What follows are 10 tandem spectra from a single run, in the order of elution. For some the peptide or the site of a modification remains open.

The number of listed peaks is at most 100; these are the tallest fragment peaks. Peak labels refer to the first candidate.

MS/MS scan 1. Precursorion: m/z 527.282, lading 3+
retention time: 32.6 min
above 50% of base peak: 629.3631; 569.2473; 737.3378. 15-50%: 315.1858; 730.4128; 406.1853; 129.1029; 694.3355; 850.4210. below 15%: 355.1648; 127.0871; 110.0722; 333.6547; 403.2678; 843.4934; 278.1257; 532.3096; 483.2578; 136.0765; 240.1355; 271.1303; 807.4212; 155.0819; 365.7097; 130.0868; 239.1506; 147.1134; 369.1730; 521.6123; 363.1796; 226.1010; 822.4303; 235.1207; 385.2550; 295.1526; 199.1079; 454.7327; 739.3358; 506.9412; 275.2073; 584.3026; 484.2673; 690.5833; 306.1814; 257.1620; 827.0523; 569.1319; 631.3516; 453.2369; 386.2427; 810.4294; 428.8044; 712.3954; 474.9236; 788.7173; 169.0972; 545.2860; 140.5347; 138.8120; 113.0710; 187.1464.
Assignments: 147.1134 y1 +K, 275.2073 y2 +K, 403.2678 y3 +Q, 532.3096 y4 +E, 629.3631 y5 +P, 315.1858 y5²⁺, 730.4128 y6 +T, 365.7097 y6²⁺, 843.4934 y7 +L, 278.1257 b2 +(+43.01)-PH, 406.1853 b3 +Q, 569.2473 b4 +Y, 333.6547 b5²⁺ +P, 737.3378 b6 +A, 369.1730 b6²⁺, 850.4210 b7 +L, 129.1029 y1-H2O, 130.0868 y1-NH3, 385.2550 y3-H2O, 386.2427 y3-NH3, 306.1814 y5-H2O²⁺, 712.3954 y6-H2O, 113.0710 a1, 822.4303 a7, 169.0972 int. PA, 199.1079 int. TP, 257.1620 int. QK, 355.1648 int. PEQ, 483.2578 int. PEQK, 110.0722 H immonium, 136.0765 Y immonium
Putative peptide: (+43.01)-PHQYPALTPEQKK (confidence 0.90)
Formula: C71H110N20O21
Backbone bonds with an ion: 11 of 12
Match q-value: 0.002
Observed mass: 1578.824 Da

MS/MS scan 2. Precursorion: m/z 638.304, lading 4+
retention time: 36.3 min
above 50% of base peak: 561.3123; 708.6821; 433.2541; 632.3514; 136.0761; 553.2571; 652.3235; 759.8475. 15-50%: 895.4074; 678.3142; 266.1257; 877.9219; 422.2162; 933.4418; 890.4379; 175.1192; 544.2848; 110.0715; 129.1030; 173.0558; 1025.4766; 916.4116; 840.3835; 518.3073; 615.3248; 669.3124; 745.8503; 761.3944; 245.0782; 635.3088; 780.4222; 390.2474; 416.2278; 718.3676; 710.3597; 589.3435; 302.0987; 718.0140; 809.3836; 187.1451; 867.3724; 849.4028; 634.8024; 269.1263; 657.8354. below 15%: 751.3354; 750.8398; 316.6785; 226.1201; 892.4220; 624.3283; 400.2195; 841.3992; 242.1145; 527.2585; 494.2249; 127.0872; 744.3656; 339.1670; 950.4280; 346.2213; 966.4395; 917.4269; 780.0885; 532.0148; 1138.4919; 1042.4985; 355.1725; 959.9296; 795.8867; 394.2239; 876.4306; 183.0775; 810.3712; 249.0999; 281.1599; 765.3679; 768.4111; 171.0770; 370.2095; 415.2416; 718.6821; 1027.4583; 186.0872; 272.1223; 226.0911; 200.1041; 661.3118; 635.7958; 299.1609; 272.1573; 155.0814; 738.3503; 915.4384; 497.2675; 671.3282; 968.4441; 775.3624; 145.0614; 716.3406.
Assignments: 175.1192 y1 +R, 346.2213 y2 +K(+43.01), 433.2541 y3 +S, 561.3123 y4 +Q, 281.1599 y4²⁺, 632.3514 y5 +A, 316.6785 y5²⁺, 761.3944 y6 +E, 933.4418 y8 +GD, 266.1257 b2 +HQ, 422.2162 b4 +GV, 553.2571 b5 +M, 652.3235 b6 +V, 840.3835 b8 +GM, 1025.4766 b10 +GQ, 634.8024 b12²⁺ +KD, 678.3142 b13²⁺ +S, 759.8475 b14²⁺ +Y, 809.3836 b15²⁺ +V, 895.4074 b17²⁺ +GD, 959.9296 b18²⁺ +E, 415.2416 y3-H2O, 416.2278 y3-NH3, 544.2848 y4-NH3, 272.1573 y4-H2O²⁺, 615.3248 y5-NH3, 744.3656 y6-NH3, 915.4384 y8-H2O, 916.4116 y8-NH3, 249.0999 b2-NH3, 669.3124 b13-H2O²⁺, 750.8398 b14-H2O²⁺, 751.3354 b14-NH3²⁺, 394.2239 a4, 624.3283 a6, 145.0614 int. GD-CO, 173.0558 int. GD, 186.0872 int. QG, 200.1041 int. AQ, 245.0782 int. DE, 302.0987 int. GDE, 494.2249 int. KDSY, 110.0715 H immonium, 136.0761 Y immonium, 635.3088 b12²⁺+i
Putative peptide: HQGVMVGMGQKDSYVGDEAQSK(+43.01)R (confidence 0.90)
Formula: C104H168N34O37S2
Backbone bonds with an ion: 16 of 22
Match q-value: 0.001
Observed mass: 2549.187 Da

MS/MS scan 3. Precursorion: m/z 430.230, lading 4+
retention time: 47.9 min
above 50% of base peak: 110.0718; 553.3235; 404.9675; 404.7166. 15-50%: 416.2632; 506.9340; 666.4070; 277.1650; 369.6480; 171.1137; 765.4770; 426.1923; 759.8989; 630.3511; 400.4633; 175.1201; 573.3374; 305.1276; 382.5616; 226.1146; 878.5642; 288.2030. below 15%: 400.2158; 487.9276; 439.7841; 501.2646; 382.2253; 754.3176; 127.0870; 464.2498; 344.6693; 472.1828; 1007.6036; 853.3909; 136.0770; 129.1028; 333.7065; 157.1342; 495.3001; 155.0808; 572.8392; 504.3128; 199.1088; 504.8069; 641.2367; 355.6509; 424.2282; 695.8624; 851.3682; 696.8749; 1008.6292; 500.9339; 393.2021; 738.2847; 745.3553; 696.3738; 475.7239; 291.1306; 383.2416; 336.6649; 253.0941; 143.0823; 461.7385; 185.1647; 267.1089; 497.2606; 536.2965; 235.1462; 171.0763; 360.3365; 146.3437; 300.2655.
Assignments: 175.1201 y1 +R, 288.2030 y2 +L, 416.2632 y3 +Q, 553.3235 y4 +H, 277.1650 y4²⁺, 666.4070 y5 +L, 333.7065 y5²⁺, 765.4770 y6 +V, 383.2416 y6²⁺, 878.5642 y7 +L, 439.7841 y7²⁺, 1007.6036 y8 +E, 572.8392 y9²⁺ +H, 382.2253 y9³⁺, 630.3511 y10²⁺ +D, 695.8624 y11²⁺ +M, 464.2498 y11³⁺, 487.9276 y12³⁺ +A, 759.8989 y13²⁺ +G, 506.9340 y13³⁺, 404.7166 y14⁴⁺ +P, 199.1088 b2 +TP, 355.6509 b7²⁺, 536.2965 y4-NH3, 495.3001 y8-H2O²⁺, 171.1137 a2, 127.0870 int. PG-CO, 155.0808 int. PG, 253.0941 int. DH, 267.1089 int. HE, 110.0718 H immonium, 382.5616 y9³⁺+i, 404.9675 y14⁴⁺+i, 573.3374 y9²⁺+i
Putative peptide: TPGAMDHELVLHQLR picked at isotope +1 (confidence 0.99)
Formula: C74H121N23O22S
Backbone bonds with an ion: 14 of 14
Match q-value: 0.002
Observed mass: 1716.891 Da (M+1 peak)

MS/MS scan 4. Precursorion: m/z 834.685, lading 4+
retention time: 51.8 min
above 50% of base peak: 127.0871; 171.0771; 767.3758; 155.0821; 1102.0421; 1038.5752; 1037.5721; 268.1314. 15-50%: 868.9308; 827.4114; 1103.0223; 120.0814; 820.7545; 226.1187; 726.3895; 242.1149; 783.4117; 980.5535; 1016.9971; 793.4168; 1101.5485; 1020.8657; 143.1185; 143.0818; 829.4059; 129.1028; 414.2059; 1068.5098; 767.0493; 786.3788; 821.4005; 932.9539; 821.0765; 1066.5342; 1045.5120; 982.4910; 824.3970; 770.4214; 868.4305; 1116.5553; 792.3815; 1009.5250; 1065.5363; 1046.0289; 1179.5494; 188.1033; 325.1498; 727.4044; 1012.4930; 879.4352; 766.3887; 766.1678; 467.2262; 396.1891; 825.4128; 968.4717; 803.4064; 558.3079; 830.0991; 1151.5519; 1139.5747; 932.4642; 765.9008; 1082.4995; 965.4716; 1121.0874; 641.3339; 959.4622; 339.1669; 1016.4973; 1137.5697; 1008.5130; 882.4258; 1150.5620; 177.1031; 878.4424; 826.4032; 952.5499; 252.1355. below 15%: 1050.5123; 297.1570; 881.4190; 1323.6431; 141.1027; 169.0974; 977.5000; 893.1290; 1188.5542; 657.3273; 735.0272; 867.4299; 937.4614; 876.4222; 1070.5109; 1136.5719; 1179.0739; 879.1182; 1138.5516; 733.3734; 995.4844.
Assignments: 558.3079 y6, 726.3895 y8 +PA, 783.4117 y9 +G, 1008.5130 y11 +PQ, 1065.5363 y12 +G, 1136.5719 y13 +A, 868.4305 y19²⁺, 932.4642 y21²⁺ +GA, 1016.4973 y23²⁺ +PA, 1101.5485 y25²⁺ +P(+15.99)G, 767.0493 y26³⁺ +P, 965.4716 y33³⁺, 770.4214 b8, 980.5535 b10 +PI, 1037.5721 b11 +G, 766.3887 y9-NH3, 959.4622 y22-NH3²⁺, 268.1314 b3-H2O, 1016.9971 y23²⁺+i, 1038.5752 b11+i, 1066.5342 y12+i, 1102.0421 y25²⁺+i, 1137.5697 y13+i
Putative peptide: DGLRGLTGPIGPP(+15.99)GPAGAP(+15.99)GDKGEAGPQGPAGPTGAR (confidence 0.35) / something unlisted (confidence 0.65)
Observed mass: 3334.711 Da

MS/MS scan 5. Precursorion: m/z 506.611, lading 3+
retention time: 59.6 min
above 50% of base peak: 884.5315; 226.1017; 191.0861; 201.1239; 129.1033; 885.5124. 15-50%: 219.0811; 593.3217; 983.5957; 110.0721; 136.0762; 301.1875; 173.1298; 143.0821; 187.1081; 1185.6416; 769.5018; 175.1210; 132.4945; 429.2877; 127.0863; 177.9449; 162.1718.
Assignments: 301.1875 y3 +GPK, 429.2877 y4 +K, 769.5018 y7 +LNL, 884.5315 y8 +D, 983.5957 y9 +V, 1185.6416 y11 +SD, 593.3217 y11²⁺, 201.1239 b2 +IS, 129.1033 y1-H2O, 173.1298 a2, 191.0861 int. SM-CO, 219.0811 int. SM
Putative peptide: ISMSDVDLNLKGPK picked at isotope +1 (confidence 0.99)
Formula: C65H113N17O22S
Backbone bonds with an ion: 7 of 13
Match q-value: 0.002
Observed mass: 1516.811 Da (M+1 peak)

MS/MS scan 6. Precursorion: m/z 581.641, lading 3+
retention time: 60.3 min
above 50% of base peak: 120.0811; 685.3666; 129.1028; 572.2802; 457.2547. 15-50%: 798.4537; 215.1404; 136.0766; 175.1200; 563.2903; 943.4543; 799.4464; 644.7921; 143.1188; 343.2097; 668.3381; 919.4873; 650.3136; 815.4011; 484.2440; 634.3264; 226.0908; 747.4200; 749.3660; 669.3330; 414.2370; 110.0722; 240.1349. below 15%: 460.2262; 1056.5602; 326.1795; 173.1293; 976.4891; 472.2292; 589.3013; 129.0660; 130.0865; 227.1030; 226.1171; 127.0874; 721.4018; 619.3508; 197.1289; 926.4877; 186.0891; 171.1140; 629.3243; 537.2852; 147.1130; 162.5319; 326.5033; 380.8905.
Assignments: 175.1200 y1 +R, 343.2097 y3 +PA, 457.2547 y4 +N, 572.2802 y5 +D, 685.3666 y6 +L, 798.4537 y7 +I, 926.4877 y8 +Q, 537.2852 y9²⁺ +F, 629.3243 y11²⁺ +PS, 484.2440 b4, 668.3381 b6 +PS, 815.4011 b7 +F, 943.4543 b8 +Q, 472.2292 b8²⁺, 326.1795 y3-NH3, 1056.5602 y9-NH3, 240.1349 b2-H2O, 563.2903 b5-H2O, 650.3136 b6-H2O, 634.3264 b11-NH3²⁺, 227.1030 int. EP, 120.0811 F immonium
Putative peptide: KEPEPSFQILDNPAR picked at isotope +2 (confidence 0.99)
Formula: C77H121N21O25
Backbone bonds with an ion: 9 of 14
Observed mass: 1741.901 Da (M+2 peak)

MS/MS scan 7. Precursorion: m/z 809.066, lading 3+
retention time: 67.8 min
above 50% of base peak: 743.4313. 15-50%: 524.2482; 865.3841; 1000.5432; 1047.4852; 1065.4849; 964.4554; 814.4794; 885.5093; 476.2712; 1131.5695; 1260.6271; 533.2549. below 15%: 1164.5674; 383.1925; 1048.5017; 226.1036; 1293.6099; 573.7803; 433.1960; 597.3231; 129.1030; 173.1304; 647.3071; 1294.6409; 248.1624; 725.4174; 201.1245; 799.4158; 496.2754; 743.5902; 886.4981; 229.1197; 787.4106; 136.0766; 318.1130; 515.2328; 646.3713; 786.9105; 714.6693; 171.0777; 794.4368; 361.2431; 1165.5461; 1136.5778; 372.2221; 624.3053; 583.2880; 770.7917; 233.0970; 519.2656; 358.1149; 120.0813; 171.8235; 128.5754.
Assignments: 248.1624 y2 +TK, 361.2431 y3 +L, 476.2712 y4 +D, 646.3713 y6 +GI, 743.4313 y7 +P, 372.2221 y7²⁺, 814.4794 y8 +A, 885.5093 y9 +A, 1000.5432 y10 +D, 1131.5695 y11 +M, 1260.6271 y12 +E, 519.2656 b5, 865.3841 b9, 433.1960 b9²⁺, 964.4554 b10 +V, 1065.4849 b11 +T, 533.2549 b11²⁺, 1164.5674 b12 +V, 1293.6099 b13 +E, 647.3071 b13²⁺, 129.1030 y1-H2O, 725.4174 y7-H2O, 1047.4852 b11-H2O, 524.2482 b11-H2O²⁺, 573.7803 b12-H2O²⁺, 1136.5778 a12, 173.1304 int. VT-CO, 201.1245 int. VT, 229.1197 int. VE, 318.1130 int. MDA, 383.1925 int. PGID, 496.2754 int. PGIDL, 597.3231 int. PGIDLT, 120.0813 F immonium
Putative peptide: SFRGASSGDVTVEMDAAPGIDLTK picked at isotope +1 (confidence 0.99)
Formula: C102H166N28O38S
Backbone bonds with an ion: 14 of 23
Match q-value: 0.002
Observed mass: 2424.176 Da (M+1 peak)

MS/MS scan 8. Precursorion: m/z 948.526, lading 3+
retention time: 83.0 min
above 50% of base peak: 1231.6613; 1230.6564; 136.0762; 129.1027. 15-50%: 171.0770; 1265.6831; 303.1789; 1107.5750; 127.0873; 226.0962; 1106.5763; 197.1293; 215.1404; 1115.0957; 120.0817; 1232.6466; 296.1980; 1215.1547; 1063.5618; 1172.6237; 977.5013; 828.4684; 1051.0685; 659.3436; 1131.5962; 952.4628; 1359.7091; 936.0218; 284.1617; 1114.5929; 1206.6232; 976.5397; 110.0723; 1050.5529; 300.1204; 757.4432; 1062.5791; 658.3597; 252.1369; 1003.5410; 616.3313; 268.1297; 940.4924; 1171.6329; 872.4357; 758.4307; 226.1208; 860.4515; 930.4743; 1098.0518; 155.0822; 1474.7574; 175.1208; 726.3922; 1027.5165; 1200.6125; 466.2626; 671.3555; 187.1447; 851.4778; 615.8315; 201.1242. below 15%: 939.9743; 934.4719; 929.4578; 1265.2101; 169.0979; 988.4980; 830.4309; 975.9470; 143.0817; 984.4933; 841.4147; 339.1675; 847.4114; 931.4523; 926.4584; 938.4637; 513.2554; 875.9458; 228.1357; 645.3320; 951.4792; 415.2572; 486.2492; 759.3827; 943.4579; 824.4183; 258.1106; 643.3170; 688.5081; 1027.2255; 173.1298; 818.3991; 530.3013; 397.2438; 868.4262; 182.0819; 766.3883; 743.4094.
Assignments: 175.1208 y1 +R, 303.1789 y3 +GA, 659.3436 y6 +QLN(+0.98), 758.4307 y7 +V, 976.5397 y9 +FA, 1063.5618 y10 +S, 1231.6613 y12 +PA, 616.3313 y12²⁺, 1359.7091 y13 +Q, 936.0218 y18²⁺, 1051.0685 y20²⁺ +ET, 1115.0957 y21²⁺ +Q, 1171.6329 y22²⁺ +L, 1215.1547 y23²⁺ +S, 1265.6831 y24²⁺ +T, 215.1404 b2 +LT, 415.2572 b4 +VT, 671.3555 y13-H2O²⁺, 1106.5763 y21-NH3²⁺, 1206.6232 y23-NH3²⁺, 197.1293 b2-H2O, 296.1980 b3-H2O, 397.2438 b4-H2O, 187.1447 a2, 120.0817 F immonium
Putative peptide: LTVTSLQETGLKVNQPASFAVQLN(+0.98)GAR (confidence 0.55) / LTVTSLQETGLKVNQPASFAVQ(+0.98)LNGAR (confidence 0.15) / LTVTSLQETGLKVN(+0.98)QPASFAVQLNGAR (confidence 0.10) / something unlisted (confidence 0.20)
The site of the modification is ambiguous.
Observed mass: 2842.556 Da

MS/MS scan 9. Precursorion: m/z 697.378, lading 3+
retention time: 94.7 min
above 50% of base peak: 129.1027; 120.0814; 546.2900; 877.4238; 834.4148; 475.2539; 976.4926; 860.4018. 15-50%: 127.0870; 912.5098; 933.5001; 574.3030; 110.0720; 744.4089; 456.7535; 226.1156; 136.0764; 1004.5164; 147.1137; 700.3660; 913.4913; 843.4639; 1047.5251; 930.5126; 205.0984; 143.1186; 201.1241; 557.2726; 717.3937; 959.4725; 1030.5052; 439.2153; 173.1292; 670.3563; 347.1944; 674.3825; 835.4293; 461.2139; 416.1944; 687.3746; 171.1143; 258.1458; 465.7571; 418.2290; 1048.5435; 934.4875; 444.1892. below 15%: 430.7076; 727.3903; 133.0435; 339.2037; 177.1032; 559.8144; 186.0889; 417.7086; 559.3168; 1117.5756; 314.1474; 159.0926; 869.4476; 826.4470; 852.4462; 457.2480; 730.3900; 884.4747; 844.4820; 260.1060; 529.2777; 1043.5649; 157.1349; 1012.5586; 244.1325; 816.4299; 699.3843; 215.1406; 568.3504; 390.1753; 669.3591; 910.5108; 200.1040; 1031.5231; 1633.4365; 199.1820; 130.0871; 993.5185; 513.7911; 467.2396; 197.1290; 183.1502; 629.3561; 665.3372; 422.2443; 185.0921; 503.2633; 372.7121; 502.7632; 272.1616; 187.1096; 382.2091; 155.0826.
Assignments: nothing assigned
Putative peptide: unknown
Observed mass: 2089.112 Da

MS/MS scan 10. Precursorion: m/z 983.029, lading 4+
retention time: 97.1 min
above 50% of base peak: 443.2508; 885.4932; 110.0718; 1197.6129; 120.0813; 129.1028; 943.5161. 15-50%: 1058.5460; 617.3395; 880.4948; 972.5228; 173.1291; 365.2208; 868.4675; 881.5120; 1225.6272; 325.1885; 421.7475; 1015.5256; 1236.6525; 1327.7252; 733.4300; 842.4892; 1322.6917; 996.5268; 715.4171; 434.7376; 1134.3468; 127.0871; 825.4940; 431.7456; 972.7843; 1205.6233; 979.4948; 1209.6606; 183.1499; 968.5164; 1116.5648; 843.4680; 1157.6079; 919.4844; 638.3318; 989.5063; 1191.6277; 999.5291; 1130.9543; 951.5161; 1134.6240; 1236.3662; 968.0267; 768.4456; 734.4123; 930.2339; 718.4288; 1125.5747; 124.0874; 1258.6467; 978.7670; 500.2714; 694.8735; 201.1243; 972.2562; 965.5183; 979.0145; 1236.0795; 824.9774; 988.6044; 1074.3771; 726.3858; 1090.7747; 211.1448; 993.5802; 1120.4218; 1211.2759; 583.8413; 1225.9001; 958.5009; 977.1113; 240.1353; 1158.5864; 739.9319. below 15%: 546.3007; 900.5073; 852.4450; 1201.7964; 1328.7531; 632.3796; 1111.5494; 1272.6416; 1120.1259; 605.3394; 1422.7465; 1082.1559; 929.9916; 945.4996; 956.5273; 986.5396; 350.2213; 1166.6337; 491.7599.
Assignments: 943.5161 y8, 1058.5460 y9 +D, 1157.6079 y10 +V, 1258.6467 y11 +T, 986.5396 y18²⁺, 1327.7252 y24²⁺, 350.2213 b3 +VIH, 638.3318 b11²⁺, 694.8735 b12²⁺ +L, 979.4948 b17²⁺, 958.5009 b8-H2O, 852.4450 b15-H2O²⁺, 978.7670 precursor-NH3⁴⁺, 110.0718 H immonium, 120.0813 F immonium, 979.0145 precursor-NH3⁴⁺+i
Putative peptide: VIHDNFHIIEGLMTTVHAITATQKTVDGPSGK(+43.01)LWR (confidence 0.35) / something unlisted (confidence 0.65)
Observed mass: 3928.087 Da

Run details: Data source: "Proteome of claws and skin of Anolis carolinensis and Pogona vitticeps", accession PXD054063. Species in the dataset: Anolis carolinensis and Pogona vitticeps. Sample conditions: material: back skin. Digestion was done with trypsin. Mass spectrometer Orbitrap Exploris 480, fragmentation HCD.